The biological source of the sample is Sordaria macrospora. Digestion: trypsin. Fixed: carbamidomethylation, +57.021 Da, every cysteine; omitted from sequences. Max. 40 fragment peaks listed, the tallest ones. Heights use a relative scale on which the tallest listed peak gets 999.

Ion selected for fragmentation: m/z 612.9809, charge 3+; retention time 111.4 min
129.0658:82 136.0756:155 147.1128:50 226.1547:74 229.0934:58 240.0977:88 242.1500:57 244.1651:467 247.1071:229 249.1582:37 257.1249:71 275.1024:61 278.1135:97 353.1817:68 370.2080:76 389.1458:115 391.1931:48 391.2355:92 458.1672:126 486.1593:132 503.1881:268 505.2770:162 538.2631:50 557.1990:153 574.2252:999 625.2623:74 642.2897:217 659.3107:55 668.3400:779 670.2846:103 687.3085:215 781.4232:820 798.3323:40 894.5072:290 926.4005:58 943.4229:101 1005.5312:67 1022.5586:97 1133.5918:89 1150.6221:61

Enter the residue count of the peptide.
15 residues.

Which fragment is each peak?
[(147.1128, "y1 +K"), (244.1651, "y2 +P"), (391.2355, "y3 +F"), (505.2770, "y4 +N"), (668.3400, "y5 +Y"), (781.4232, "y6 +L"), (894.5072, "y7 +L"), (1022.5586, "y8 +Q"), (1150.6221, "y9 +Q"), (275.1024, "b2 +(-17.03)-QY"), (389.1458, "b3 +N"), (503.1881, "b4 +N"), (574.2252, "b5 +A"), (687.3085, "b6 +I"), (943.4229, "b8 +QQ"), (226.1547, "y2-H2O"), (1005.5312, "y8-NH3"), (1133.5918, "y9-NH3"), (486.1593, "b4-NH3"), (557.1990, "b5-NH3"), (670.2846, "b6-NH3"), (926.4005, "b8-NH3"), (247.1071, "a2"), (659.3107, "a6"), (229.0934, "int. NN"), (242.1500, "int. IQ"), (257.1249, "int. QQ"), (278.1135, "int. YN"), (370.2080, "int. IQQ"), (538.2631, "int. LYNF"), (136.0756, "immonium Y")]

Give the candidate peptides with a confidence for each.
(-17.03)-QYNNAIQQLLYNFPK
Confidence: 99%
Competing matches: n/a

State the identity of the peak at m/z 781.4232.
Identity of m/z 781.4232: y6 - the last 6 residues (LYNFPK), charge 1+.

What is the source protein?
Ubiquitin-activating enzyme E1 1 (SMACR_01774, A0A8S9A3E3), residues 693 to 707.

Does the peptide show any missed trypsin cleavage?
There are none.